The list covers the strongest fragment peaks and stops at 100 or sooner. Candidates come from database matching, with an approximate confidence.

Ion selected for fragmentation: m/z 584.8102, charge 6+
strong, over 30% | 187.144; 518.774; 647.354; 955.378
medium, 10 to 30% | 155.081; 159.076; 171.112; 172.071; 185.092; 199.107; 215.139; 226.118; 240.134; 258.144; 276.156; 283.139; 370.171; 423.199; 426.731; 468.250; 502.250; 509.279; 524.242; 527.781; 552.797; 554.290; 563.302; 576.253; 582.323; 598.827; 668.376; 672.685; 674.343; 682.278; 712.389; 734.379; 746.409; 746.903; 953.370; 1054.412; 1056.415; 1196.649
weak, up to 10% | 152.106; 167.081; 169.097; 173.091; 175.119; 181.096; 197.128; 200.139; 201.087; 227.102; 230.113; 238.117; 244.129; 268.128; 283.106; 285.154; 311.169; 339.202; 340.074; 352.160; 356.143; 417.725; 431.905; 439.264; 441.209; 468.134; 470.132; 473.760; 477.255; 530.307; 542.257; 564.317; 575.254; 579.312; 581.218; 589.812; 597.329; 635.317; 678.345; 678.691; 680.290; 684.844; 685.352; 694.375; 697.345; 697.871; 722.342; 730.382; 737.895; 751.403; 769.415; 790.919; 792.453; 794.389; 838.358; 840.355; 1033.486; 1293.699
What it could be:
  SAAKPAAATTTTAAVSAPGAGSATPTPPSATKPLPEEK	90%
Mods: none
Formula: C151H251N41O54
Matched intensity: 42%
Bonds covered: 13 of 37
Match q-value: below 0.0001
Species: Ruegeria pomeroyi
Neutral mass: 3502.818 Da
Residues the ladder does not order: S1-A2, K4-A7, T10-A17, P18-T24, P28-K32, P33-L34, P35-E36, E37-K38
Annotated peaks: [(159.076, "b2"), (226.118, "int. APG"), (230.113, "b3"), (240.134, "int. PAA"), (244.129, "int. AAT"), (258.144, "y2-H2O"), (276.156, "y2"), (283.139, "int. PGAG"), (311.169, "int. PAAA"), (356.143, "int. PEE"), (370.171, "int. PGAGS"), (426.731, "b10-H2O(2+)"), (431.905, "y12(3+)"), (441.209, "int. PGAGSA"), (477.255, "b11-H2O(2+)"), (502.250, "y4"), (509.279, "b6-NH3"), (527.781, "b12-H2O(2+)"), (563.302, "b13-H2O(2+)"), (582.323, "int. PPSATK"), (597.329, "b7"), (598.827, "y11(2+)"), (647.354, "y12(2+)"), (668.376, "b8"), (678.345, "y21(3+)"), (694.375, "y6-H2O"), (697.871, "y13(2+)"), (712.389, "y6"), (737.895, "y14-NH3(2+)"), (746.409, "y14(2+)"), (751.403, "b9-H2O"), (769.415, "b9"), (1196.649, "y11"), (1293.699, "y12")]

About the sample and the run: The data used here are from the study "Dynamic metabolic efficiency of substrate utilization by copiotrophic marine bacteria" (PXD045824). Species listed for the study: Alteromonas macleodii and Ruegeria pomeroyi DSS-3. Digestion: trypsin. Instrument = Orbitrap Fusion.